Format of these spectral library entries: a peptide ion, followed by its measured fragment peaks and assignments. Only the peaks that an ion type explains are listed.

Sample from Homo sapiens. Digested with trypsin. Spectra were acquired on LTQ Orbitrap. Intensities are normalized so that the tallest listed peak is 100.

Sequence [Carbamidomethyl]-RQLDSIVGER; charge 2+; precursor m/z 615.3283
460.254[14] y4+
570.296[61] b4+
660.360[100] y6+
770.410[37] b6+
775.378[25] y7+
841.481[15] a7+
869.478[38] b7+
888.465[19] y8+
926.490[15] b8+
998.531[58] y9-H2O+
1016.537[49] y9+
1055.533[43] b9+
How sure: 85%